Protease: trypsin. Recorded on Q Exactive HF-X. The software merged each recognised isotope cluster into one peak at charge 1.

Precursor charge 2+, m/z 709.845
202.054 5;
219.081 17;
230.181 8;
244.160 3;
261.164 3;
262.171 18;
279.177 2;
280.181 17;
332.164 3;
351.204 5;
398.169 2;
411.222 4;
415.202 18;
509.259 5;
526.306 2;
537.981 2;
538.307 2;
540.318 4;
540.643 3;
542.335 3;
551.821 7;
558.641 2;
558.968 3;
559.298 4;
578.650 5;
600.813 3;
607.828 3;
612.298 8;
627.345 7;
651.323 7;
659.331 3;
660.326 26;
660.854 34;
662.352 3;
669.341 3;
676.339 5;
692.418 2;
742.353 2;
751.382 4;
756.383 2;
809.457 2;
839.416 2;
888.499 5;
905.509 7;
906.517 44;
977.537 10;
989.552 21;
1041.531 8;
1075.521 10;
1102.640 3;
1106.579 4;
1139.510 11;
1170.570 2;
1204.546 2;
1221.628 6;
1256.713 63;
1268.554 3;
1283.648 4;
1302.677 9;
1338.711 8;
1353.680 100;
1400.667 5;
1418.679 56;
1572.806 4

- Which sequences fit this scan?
    AM[Oxidation]LT[Phospho]PK[Label:2H(4)]PAGGDEK[Label:2H(4)] | 99%

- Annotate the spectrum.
  219.08: b2, 262.17: y2-H2O, 280.18: y2, 332.16: b3, 398.17: internal-PAGGD, 415.20: b4-H3PO4, 509.26: y5, 551.82: y11-H3PO4^2+, 600.81: y11^2+, 659.33: y7-H2O, 660.33: y7-NH3, 660.85: prec-H3PO4^2+, 742.35: b6, 809.46: y8, 839.42: b7, 888.50: y9-H2O, 906.52: y9, 989.55: y10-H3PO4, 1041.53: b11-H3PO4, 1075.52: b11-CH4SO, 1102.64: y11-H3PO4, 1139.51: b11, 1170.57: b12-H3PO4, 1204.55: b12-CH4SO, 1268.55: b12, 1283.65: y12-CH4SO, 1418.68: prec

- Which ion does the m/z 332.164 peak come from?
  Peak at m/z 332.164, assigned b3: the first 3 residues (AML), charge 1+.